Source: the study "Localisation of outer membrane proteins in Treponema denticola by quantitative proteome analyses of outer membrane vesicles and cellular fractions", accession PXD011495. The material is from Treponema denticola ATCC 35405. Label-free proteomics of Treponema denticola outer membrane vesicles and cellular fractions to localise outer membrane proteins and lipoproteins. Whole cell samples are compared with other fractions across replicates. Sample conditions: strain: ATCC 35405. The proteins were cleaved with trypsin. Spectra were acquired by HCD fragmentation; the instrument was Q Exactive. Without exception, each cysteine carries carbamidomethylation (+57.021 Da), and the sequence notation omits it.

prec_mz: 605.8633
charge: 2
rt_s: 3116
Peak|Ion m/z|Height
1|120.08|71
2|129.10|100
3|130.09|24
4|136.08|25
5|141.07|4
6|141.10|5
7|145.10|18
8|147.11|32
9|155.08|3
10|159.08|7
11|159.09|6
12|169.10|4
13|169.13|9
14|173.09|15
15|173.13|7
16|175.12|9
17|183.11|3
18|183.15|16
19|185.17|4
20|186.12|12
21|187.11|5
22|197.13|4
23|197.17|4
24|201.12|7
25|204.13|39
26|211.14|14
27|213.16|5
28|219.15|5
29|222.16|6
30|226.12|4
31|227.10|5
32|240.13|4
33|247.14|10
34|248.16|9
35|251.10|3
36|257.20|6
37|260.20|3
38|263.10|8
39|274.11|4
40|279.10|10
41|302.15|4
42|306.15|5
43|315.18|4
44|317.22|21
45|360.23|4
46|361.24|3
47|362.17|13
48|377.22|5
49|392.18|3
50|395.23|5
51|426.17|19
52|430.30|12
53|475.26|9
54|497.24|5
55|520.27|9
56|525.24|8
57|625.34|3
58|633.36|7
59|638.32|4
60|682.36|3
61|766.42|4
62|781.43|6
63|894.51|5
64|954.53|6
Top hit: KKYDFVLLGK
Confidence: high, 99%
Other possibilities: none
Modified residues: none
Backbone bonds with an ion: 6 of 9
From protein: Protease complex-associated polypeptide (prcA, F7ITJ4)
Measured neutral mass: 1209.712 Da
Order taken from the database: Y3-F5
Peak labels: imm. F (120.08), y1-H2O (129.10), y1-NH3 (130.09), imm. Y (136.08), y1 (147.11), y2-H2O (186.12), y2-NH3 (187.11), y2 (204.13), b2 (257.20), y3 (317.22), FVL internal (360.23), DFV internal (362.17), YDF internal (426.17), y4 (430.30), DFVL internal (475.26), YDFV internal (525.24), b5 (682.36), b6 (781.43), b7 (894.51), y8 (954.53)